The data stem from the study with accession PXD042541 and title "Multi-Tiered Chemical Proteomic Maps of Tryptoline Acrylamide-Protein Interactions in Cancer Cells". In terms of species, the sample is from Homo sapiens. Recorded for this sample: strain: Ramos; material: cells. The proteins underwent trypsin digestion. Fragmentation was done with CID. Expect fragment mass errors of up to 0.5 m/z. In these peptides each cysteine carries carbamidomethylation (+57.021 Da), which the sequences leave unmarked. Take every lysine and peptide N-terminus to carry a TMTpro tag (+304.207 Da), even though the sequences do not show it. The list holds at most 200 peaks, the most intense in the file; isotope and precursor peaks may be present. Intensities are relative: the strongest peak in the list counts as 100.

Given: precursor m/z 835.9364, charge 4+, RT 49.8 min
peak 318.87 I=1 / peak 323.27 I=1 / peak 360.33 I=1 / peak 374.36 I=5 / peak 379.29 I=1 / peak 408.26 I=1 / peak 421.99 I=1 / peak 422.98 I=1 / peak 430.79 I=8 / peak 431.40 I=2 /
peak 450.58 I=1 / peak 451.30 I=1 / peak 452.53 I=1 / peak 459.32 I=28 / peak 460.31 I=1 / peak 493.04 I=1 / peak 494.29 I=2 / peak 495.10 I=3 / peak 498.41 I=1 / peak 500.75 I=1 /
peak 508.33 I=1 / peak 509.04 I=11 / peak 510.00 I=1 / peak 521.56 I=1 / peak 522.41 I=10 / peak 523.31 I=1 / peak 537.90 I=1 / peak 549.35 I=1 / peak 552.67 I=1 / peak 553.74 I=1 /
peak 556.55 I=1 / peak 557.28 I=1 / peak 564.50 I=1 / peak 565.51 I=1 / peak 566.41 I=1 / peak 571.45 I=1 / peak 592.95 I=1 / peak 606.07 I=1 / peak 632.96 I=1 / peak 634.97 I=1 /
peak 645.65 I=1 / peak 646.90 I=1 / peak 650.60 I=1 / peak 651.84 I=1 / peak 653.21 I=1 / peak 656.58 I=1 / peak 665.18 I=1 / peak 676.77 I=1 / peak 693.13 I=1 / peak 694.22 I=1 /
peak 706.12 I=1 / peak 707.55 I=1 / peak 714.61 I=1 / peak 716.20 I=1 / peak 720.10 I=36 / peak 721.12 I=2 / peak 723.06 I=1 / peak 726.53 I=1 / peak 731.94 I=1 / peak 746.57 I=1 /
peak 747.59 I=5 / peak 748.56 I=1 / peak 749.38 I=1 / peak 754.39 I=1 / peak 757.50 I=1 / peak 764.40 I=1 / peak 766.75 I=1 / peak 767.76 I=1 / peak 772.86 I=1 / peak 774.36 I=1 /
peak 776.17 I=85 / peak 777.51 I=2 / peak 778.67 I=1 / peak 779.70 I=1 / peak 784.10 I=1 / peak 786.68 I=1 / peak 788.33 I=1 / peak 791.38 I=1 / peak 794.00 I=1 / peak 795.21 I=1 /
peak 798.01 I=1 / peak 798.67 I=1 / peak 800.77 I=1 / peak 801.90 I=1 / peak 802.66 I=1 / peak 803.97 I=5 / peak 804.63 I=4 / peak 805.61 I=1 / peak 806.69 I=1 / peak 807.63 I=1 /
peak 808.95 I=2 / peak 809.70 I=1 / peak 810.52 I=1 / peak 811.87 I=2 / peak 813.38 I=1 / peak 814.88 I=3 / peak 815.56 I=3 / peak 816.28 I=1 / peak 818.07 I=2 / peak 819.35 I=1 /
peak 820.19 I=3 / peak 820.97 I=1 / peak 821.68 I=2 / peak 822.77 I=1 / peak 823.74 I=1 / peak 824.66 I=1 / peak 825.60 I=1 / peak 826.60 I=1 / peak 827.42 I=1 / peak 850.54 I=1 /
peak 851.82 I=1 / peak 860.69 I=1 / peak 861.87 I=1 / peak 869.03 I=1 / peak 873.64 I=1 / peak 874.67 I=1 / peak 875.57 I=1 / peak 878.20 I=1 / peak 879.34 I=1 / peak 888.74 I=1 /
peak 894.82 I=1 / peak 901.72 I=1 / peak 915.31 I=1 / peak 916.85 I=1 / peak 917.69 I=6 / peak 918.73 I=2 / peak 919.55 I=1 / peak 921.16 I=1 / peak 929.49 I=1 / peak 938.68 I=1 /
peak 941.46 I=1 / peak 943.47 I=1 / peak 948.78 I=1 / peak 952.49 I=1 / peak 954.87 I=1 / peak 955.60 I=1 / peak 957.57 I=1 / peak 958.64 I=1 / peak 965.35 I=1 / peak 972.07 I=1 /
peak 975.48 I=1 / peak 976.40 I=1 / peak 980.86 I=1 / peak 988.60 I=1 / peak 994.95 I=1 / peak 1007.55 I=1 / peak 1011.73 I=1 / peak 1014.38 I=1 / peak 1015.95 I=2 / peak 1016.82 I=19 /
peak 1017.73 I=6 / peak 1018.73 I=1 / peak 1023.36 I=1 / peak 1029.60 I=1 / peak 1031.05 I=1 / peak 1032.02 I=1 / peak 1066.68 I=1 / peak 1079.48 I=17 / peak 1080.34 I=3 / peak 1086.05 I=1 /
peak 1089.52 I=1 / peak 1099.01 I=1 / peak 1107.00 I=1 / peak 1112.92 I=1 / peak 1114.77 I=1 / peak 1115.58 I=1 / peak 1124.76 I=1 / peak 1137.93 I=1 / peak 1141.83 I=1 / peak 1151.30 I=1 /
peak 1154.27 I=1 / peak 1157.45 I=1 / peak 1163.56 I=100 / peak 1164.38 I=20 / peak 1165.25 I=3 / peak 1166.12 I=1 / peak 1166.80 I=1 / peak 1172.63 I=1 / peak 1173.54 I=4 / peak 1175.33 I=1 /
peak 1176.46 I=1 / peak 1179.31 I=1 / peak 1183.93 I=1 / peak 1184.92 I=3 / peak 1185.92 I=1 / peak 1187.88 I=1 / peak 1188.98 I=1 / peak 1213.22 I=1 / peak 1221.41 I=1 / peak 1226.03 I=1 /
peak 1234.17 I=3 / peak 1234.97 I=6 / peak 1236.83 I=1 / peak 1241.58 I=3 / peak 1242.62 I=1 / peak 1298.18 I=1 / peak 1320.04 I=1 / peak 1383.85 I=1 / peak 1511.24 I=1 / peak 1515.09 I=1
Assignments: 1079.48 = y21++; 720.10 = y21+++; 1163.56 = y23++; 776.17 = y23+++; 1241.58 = y25++; 522.41 = b2+; 747.59 = b4+; 374.36 = b4++; 917.69 = b6+; 459.32 = b6++; 1016.82 = b7+; 509.04 = b7++; 1184.92 = b9+; 523.31 = b2+ isotope; 748.56 = b4+ isotope; 918.73 = b6+ isotope; 1017.73 = b7+ isotope; 1185.92 = b9+ isotope
Best candidate: GCPQLGVPAPPSEAPQPPEAHLPHSAAPAR [about even]
Measured neutral mass: 3339.716 Da